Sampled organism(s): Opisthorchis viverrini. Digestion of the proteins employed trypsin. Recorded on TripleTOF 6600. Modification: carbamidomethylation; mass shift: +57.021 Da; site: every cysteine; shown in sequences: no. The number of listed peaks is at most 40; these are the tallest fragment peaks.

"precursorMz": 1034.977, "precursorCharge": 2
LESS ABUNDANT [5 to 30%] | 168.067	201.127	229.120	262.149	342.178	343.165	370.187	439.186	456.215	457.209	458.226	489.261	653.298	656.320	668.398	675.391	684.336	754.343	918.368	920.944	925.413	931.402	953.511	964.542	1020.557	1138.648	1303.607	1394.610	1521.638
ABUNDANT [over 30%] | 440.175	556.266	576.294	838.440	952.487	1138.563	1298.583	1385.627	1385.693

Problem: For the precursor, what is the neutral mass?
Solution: Using (m/z − 1.00728) × 2, the mass is 2067.939 Da.

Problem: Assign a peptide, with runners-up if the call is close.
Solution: DLGGNVQSCWNYVSNLSR
Confidence: very strong, 99%

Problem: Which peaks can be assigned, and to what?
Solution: 262.149 (y2) | 675.391 (y6) | 838.440 (y7) | 952.487 (y8) | 1138.563 (y9) | 1298.583 (y10) | 1385.627 (y11) | 229.120 (b2) | 343.165 (b4) | 457.209 (b5) | 556.266 (b6) | 684.336 (b7) | 931.402 (b9) | 439.186 (b5-H2O) | 440.175 (b5-NH3) | 754.343 (b8-NH3) | 201.127 (a2) | 342.178 (internal NVQ)

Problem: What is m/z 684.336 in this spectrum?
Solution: m/z 684.336 = b7; the first 7 residues (DLGGNVQ), charge 1+.

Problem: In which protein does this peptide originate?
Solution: Uncharacterized protein (X801_04965, A0A1S8WXC9), residues 105 to 122.

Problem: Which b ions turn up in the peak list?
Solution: b2, b4, b5, b6, b7 and b9.